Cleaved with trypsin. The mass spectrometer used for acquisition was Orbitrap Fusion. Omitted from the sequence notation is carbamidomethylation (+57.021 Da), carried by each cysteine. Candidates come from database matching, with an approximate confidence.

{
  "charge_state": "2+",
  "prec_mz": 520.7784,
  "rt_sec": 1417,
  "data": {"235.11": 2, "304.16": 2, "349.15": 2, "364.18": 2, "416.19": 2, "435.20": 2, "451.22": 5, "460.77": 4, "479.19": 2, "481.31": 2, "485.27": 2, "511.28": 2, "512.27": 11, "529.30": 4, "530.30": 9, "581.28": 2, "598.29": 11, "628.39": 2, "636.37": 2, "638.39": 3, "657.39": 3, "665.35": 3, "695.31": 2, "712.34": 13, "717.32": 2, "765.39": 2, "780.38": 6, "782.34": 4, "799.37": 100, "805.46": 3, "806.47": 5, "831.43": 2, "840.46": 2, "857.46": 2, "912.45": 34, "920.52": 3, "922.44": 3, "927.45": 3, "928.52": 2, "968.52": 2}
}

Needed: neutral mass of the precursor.
A neutral mass of 1039.542 Da follows from (m/z − 1.00728) × 2.

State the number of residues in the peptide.
Residues: 8.

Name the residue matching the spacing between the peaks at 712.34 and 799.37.
That is a gap of 87.03, so it matches serine (S) (residue mass 87.03).

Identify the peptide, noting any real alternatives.
KISNFFER
Certainty: high, 99%

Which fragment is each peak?
304.16 = y(2); 349.15 = internal-SNF; 451.22 = y(3); 598.29 = y(4); 695.31 = y(5)-NH3; 712.34 = y(5); 782.34 = y(6)-NH3; 799.37 = y(6); 912.45 = y(7)

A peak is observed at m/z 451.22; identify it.
The identity of the m/z 451.22 peak is y(3): the last 3 residues (FER), charge 1+.